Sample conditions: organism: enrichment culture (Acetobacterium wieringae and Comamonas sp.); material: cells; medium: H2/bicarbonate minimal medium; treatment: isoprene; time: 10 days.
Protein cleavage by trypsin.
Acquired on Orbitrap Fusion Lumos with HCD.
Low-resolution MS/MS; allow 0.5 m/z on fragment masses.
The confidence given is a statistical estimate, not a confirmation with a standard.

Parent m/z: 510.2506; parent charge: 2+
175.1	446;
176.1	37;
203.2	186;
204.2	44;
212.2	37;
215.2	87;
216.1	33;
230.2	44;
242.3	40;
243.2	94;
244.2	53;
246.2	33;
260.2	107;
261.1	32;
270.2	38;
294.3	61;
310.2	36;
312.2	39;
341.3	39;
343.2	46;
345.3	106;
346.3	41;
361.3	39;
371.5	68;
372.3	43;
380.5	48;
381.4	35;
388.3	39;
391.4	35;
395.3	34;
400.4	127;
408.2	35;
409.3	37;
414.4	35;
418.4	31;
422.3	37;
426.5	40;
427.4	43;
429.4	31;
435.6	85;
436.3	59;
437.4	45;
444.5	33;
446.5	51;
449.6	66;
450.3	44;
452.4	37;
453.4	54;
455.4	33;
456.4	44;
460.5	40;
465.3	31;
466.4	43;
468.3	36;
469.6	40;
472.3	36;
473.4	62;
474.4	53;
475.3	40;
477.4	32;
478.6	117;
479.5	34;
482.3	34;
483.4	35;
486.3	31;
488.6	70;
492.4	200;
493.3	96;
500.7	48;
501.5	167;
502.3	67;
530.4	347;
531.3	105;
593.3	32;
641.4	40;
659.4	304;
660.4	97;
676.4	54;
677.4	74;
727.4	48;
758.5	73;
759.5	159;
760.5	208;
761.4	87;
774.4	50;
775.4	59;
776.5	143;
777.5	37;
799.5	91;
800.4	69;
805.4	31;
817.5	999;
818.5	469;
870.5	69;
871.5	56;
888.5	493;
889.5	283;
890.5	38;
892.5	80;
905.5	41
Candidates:
1) MAGTEGQGLR (confident)
PTMs: none
Chemical formula: C40H70N14O15S
Mass error: +0.1 ppm
Measured neutral mass: 1018.487 Da
Peptide ends: one end was not made by the enzyme
Residues the ladder does not order: G8-R10
Peak labels:
- 817.5: y8
- 888.5: y9
- 818.5: y8 isotope
- 175.1: a2 or y1
- 530.4: y5
- 659.4: y6
- 889.5: y9 isotope
- 760.5: y7
- 203.2: b2
- 501.5: parent-H2O^2+
- 400.4: y8-H2O^2+
- 260.2: b3
- 345.3: y3
- 531.3: y5 isotope
- 660.4: y6 isotope
- 799.5: y8-H2O
- 761.4: y7 isotope
- 870.5: y9-H2O
- 473.4: y4
- 343.2: b4-H2O
- 641.4: y6-H2O
- 361.3: b4
- 472.3: b5-H2O